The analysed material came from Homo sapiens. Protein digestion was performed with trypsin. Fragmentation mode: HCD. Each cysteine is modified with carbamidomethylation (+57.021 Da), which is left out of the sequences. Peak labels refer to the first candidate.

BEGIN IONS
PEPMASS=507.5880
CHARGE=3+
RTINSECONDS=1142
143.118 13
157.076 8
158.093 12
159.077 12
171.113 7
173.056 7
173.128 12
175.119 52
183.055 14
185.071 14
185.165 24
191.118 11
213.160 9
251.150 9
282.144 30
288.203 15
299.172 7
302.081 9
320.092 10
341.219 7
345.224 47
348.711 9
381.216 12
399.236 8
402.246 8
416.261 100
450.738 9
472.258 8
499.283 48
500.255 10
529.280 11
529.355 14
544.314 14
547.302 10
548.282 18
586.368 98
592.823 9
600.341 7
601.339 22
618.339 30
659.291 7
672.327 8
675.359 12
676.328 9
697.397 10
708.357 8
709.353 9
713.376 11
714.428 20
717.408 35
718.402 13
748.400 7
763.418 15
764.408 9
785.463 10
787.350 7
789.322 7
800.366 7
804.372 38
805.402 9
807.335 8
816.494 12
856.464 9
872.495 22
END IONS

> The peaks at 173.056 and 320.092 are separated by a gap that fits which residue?
A residue mass of 147.035, that of methionine (M) with oxidation, matches the observed gap of 147.036.

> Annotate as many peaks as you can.
mz,ion
143.118,internal-GL-CO
158.093,y1-NH3
159.077,internal-SA
171.113,internal-GL
173.056,b2
175.119,y1
288.203,y2
299.172,internal-QGL
302.081,b3-H2O
320.092,b3
345.224,y3
399.236,y4-NH3
416.261,y4
544.314,y11^2
586.368,y6
592.823,y12-NH3^2
601.339,y12^2
697.397,y7-NH3
714.428,y7
785.463,y8
789.322,b8-H2O
807.335,b8
872.495,y9

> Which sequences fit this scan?
DGM(ox)NSKSAQGLAGLR [high, 99%]

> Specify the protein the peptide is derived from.
Ubiquitin carboxyl-terminal hydrolase 2 (USP2, O75604), residues 256 to 270.

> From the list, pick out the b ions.
b2, b3 and b8.

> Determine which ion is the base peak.
m/z 416.261 is due to y4, that is, the last 4 residues (AGLR), charge 1+.